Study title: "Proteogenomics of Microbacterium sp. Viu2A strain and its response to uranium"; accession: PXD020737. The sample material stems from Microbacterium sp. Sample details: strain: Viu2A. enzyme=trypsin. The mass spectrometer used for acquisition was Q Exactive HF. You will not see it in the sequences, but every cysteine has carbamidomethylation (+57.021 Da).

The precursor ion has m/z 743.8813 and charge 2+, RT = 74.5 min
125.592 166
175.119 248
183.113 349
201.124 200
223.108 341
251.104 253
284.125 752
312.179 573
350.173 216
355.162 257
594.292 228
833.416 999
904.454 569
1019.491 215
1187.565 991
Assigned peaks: y1 175.119 | y7 833.416 | y8 904.454 | y9 1019.491 | y11 1187.565 | y11^2+ 594.292 | b2 201.124 | b2-18 183.113 | internal PAD 284.125 | internal PADA 355.162
Peptide candidates:
#1 VTVPADAPFADVER, 90%
Theoretical neutral mass: 1485.7464 Da
Error: +1.1 ppm
Explained intensity: 76%
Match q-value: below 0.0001
Neutral mass: 1485.748 Da
Stretches of unproven order: V1-T2, P4-A5, P8-E13